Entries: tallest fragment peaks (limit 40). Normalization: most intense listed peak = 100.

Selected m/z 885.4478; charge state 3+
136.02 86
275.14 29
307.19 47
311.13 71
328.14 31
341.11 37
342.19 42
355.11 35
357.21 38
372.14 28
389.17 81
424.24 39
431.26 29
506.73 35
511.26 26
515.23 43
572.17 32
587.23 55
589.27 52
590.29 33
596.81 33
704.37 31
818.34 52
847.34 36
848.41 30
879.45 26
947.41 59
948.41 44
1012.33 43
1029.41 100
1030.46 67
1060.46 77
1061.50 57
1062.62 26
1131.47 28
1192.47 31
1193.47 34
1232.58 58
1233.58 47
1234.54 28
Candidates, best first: {"QAQLYDQLSYLVTALENDSINQK": "firm, 99%"}
Modifications: none | Bonds covered: 11 of 22 | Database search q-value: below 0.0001 | Protein: Uncharacterized protein (Tery_3250, Q10ZG0) | Species: Trichodesmium erythraeum | Measured neutral mass: 2653.322 Da | Order not fixed by the main ion series: Q1-Q3, L4-Q7, L8-V12, S19-I20, Q22-K23
Annotated peaks: 136.02 immonium Y | 275.14 y_2+ | 311.13 b_3-NH3+ | 328.14 b_3+ | 372.14 y_3-NH3+ | 389.17 y_3+ | 587.23 b_5-NH3+ | 589.27 y_5+ | 704.37 y_6+ | 818.34 y_7+ | 847.34 b_7+ | 879.45 precursor-H2O+++ | 947.41 y_8+ | 948.41 y_8+ M+1 | 1029.41 b_9-H2O+ | 1030.46 b_9-H2O+ M+1 | 1060.46 y_9+ | 1061.50 y_9+ M+1 | 1131.47 y_10+ | 1192.47 b_10-H2O+ | 1193.47 b_10-NH3+ | 1232.58 y_11+ | 1233.58 y_11+ M+1

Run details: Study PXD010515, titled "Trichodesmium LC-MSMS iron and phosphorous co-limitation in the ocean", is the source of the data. Origin (species): Trichodesmium erythraeum IMS101. Conditions of this sample: strain: IMS101. The peptides result from digestion with trypsin. The instrument was Orbitrap Fusion. Fragment masses are of low resolution, good to about 0.5 m/z.